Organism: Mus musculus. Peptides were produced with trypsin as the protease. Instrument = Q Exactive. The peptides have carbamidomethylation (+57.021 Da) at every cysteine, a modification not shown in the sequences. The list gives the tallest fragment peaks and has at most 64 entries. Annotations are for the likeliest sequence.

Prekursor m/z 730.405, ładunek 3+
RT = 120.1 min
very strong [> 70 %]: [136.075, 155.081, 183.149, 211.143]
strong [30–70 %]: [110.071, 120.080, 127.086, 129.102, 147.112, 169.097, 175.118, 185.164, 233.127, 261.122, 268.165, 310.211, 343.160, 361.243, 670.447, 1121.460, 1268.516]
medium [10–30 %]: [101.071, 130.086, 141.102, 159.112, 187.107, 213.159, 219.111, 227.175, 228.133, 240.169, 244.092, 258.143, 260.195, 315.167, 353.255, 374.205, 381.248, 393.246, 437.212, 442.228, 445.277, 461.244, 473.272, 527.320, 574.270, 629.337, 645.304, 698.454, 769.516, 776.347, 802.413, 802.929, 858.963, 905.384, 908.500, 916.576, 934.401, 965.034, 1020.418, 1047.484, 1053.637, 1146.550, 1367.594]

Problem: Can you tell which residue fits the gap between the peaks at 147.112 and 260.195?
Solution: Delta = 113.083; match: leucine or isoleucine (L/I) (residue mass 113.084).

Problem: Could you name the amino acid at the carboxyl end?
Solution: Lysine, K.

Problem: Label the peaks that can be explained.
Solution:
147.112 y1
260.195 y2
361.243 y3
670.447 y6
769.516 y7
916.576 y8
1053.637 y9
527.320 y9++
802.413 y14++
858.963 y15++
908.500 y16++
965.034 y17++
261.122 b2
374.205 b3
473.272 b4
129.102 y1-H2O
130.086 y1-NH3
233.127 a2
445.277 a4
310.211 internal-PIV
101.071 immonium Q
110.071 immonium H
120.080 immonium F
136.075 immonium Y

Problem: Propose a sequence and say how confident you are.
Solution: YPIVLGYDSQHFVPLVTLK (confidence 0.99)

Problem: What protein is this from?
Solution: Tumor necrosis factor alpha-induced protein 3 (Tnfaip3, Q60769), residues 246 to 264.

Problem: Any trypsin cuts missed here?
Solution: Zero.

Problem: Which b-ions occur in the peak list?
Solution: b2, b3 and b4.

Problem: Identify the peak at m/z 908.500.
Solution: At m/z 908.500 the ion is y16++, which denotes the last 16 residues (VLGYDSQHFVPLVTLK), charge 2+.